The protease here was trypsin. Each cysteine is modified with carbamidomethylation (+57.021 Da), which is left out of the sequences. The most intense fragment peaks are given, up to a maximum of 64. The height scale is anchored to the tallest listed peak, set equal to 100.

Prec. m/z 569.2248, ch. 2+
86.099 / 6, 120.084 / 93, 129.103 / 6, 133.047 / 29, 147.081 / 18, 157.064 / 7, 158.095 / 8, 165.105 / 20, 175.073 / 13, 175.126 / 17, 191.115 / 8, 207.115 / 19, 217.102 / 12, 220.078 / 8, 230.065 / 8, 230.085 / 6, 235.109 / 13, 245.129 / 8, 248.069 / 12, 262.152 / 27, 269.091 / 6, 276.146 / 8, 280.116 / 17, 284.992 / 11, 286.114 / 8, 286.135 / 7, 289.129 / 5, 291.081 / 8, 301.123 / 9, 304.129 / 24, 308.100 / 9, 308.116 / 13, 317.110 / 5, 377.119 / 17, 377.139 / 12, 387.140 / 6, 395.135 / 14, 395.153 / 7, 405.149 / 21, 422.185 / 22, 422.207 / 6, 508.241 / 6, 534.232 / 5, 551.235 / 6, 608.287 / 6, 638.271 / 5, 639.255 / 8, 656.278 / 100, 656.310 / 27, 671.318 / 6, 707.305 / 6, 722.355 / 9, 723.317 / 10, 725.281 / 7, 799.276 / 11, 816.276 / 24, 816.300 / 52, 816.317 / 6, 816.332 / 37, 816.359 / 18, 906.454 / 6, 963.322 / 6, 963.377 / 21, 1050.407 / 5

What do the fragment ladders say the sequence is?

Precursor m/z 569.2248, charge 2+, neutral mass 1136.435 Da.

y-ion ladder, read starting at the C-terminus, from H2O plus a proton (19.018):
y2 262.152: +243.134 = possibly D + K, or R + S
y3 422.185: +160.033 = C(+57.02)
y5 656.278: +234.093 = possibly A + Y, or F + S, or H + P
y6 816.317: +160.039 = C(+57.02)
y7 963.377: +147.060 = F
y8 1050.407: +87.030 = S
Taking the last y ion from MH+ leaves 87.04 = S

b series, read from the N-terminus, starting from a proton (1.007):
b2 175.073: +174.066 = tentatively S + S
b(n) 963.322: +788.249 = a stretch that the mass alone does not identify
Gap from the last b ion to MH+ - H2O: 156.11 = R

Between the cleavages of b 963.322 and y 262.152, by the precursor mass: 87.02 = S

Combined: SSFC[234.093]CSR. These steps give only the mass of each gap.

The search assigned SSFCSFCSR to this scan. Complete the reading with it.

234.093 = SF (calculated 234.100)
Calculated mass 1136.438 Da; observed 1136.435 Da.

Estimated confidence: high
Fragment annotation: y2 +SR at 262.152, y3 +C at 422.185, y5 +SF at 656.278, y6 +C at 816.317, y7 +F at 963.377, y8 +S at 1050.407, b2 +SS at 175.073, b8 at 963.322, y1-17 at 158.095, y2-17 at 245.129, y3-17 at 405.149, y4-18 at 551.235, y5-18 at 638.271, y5-17 at 639.255, y6-17 at 799.276, b3-18 at 304.129